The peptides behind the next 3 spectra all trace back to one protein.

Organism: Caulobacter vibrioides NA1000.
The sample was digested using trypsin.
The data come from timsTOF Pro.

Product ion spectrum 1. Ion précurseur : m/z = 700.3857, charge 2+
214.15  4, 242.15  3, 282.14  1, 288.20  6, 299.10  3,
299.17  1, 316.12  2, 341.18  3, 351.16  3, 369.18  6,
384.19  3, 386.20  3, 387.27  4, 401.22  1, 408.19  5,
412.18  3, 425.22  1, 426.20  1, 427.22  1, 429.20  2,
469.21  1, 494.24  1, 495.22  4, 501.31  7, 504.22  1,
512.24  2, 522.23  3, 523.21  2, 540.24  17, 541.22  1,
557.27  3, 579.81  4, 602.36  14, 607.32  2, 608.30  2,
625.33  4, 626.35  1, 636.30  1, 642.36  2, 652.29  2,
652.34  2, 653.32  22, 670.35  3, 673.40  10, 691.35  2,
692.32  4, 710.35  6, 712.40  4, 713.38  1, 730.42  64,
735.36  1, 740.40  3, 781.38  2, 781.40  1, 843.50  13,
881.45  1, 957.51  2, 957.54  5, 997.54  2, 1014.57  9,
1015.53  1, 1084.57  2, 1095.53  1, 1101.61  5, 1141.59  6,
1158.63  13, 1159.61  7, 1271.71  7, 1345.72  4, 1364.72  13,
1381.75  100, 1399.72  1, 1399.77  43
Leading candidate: QIGSGNIGATNVLR
Reliability: very strong, 99%
Assigned peaks:
288.20	y2
387.27	y3
501.31	y4
602.36	y5
673.40	y6
730.42	y7
843.50	y8
957.54	y9
1014.57	y10
1101.61	y11
1158.63	y12
579.81	y12(2+)
1271.71	y13
242.15	b2
299.17	b3
386.20	b4
557.27	b6
670.35	b7
712.40	y7-18
997.54	y10-17
1084.57	y11-17
1141.59	y12-17
282.14	b3-17
369.18	b4-17
425.22	b5-18
426.20	b5-17
540.24	b6-17
652.34	b7-18
653.32	b7-17
710.35	b8-17
781.38	b9-17
881.45	b10-18
1095.53	b12-17
214.15	a2
642.36	a7
1399.77	p
316.12	GSGN internal

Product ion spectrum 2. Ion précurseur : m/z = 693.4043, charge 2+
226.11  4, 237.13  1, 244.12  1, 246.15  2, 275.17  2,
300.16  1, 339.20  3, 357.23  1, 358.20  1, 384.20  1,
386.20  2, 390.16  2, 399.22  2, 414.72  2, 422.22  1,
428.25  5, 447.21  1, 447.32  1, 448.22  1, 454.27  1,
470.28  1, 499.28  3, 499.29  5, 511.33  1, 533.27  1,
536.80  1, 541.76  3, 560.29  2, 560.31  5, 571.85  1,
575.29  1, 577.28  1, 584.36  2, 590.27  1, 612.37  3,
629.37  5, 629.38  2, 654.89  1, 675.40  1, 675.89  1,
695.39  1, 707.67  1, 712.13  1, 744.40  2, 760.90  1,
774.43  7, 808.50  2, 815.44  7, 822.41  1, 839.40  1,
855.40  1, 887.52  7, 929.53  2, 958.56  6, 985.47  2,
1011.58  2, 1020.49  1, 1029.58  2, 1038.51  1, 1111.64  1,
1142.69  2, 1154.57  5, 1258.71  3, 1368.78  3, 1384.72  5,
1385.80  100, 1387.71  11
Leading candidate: KDLAAITLLGDAGK
Reliability: very strong, 99%
Assigned peaks:
275.17	y3
560.31	y6
774.43	y8
887.52	y9
958.56	y10
1029.58	y11
1142.69	y12
571.85	y12(2+)
629.37	y13(2+)
244.12	b2
428.25	b4
499.29	b5
612.37	b6
1111.64	b11
1011.58	y11-18
339.20	b3-18
808.50	b8-18
1385.80	p

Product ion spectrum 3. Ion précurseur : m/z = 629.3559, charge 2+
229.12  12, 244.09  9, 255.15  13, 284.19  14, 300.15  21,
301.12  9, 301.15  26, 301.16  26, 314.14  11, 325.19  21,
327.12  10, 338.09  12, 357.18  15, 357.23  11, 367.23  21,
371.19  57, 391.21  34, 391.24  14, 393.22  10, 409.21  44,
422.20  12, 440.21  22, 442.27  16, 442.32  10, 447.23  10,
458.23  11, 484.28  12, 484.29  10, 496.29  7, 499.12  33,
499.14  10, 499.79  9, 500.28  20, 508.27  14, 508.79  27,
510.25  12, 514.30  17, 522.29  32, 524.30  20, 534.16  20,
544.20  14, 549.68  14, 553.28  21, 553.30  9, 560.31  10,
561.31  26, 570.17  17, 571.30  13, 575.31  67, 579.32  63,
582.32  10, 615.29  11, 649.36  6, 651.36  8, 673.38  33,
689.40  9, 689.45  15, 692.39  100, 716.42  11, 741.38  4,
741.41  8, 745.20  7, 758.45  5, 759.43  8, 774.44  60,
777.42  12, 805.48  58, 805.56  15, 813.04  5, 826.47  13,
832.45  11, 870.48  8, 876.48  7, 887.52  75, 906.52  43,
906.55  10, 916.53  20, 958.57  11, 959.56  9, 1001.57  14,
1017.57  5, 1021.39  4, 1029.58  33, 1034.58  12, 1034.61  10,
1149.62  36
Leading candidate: DLAAITLLGDAGK
Reliability: very strong, 99%
Assigned peaks:
447.23	y5
560.31	y6
673.38	y7
774.44	y8
887.52	y9
958.57	y10
1029.58	y11
229.12	b2
300.15	b3
371.19	b4
484.28	b5
870.48	y9-17
244.09	GDA internal
284.19	LLG internal
301.12	GDAG internal
357.18	LGDA internal

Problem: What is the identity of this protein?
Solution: Glycerol-3-phosphate acyltransferase (plsY, B8GZK4).

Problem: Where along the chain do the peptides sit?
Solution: QIGSGNIGATNVLR (42-55), KDLAAITLLGDAGK (59-72), DLAAITLLGDAGK (60-72).

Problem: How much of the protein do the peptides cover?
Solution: Residue count: 28 covered of 218 total (13%).